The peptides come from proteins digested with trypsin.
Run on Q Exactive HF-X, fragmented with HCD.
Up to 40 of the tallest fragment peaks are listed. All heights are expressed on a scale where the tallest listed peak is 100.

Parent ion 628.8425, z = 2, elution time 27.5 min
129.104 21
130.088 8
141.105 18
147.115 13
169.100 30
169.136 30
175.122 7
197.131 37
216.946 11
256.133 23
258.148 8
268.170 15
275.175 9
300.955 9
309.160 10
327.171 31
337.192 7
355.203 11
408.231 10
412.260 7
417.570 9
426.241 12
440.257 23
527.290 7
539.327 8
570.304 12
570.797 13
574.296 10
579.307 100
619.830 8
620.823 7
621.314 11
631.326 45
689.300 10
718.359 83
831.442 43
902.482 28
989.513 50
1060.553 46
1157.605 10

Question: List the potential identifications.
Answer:
  VPASALSGGNQQK - very strong

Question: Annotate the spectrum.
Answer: 129.104 -> y1-H2O+, 130.088 -> y1-NH3+, 141.105 -> int(PA-CO), 147.115 -> y1+, 169.100 -> int(PA), 169.136 -> a2+, 197.131 -> b2+, 256.133 -> int(PAS), 258.148 -> y2-NH3+, 268.170 -> b3+, 275.175 -> y2+, 327.171 -> int(PASA), 337.192 -> b4-H2O+, 355.203 -> b4+, 408.231 -> b5-H2O+, 426.241 -> b5+, 440.257 -> int(PASAL), 527.290 -> int(PASALS), 539.327 -> b6+, 570.304 -> y12-H2O++, 570.797 -> y12-NH3++, 574.296 -> y5+, 579.307 -> y12++, 631.326 -> y6+, 718.359 -> y7+, 831.442 -> y8+, 902.482 -> y9+, 989.513 -> y10+, 1060.553 -> y11+, 1157.605 -> y12+

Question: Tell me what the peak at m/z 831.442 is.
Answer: Peak m/z 831.442 -> y8+: the last 8 residues (LSGGNQQK), charge 1+.

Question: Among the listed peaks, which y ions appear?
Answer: y1, y2, y5, y6, y7, y8, y9, y10, y11 and y12.

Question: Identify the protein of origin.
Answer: Heme ABC transporter ATP-binding protein (CKN69_12510, A0A2R8A253, Carnobacterium divergens), residues 400 to 412 (other genes whose proteins hold it: 3).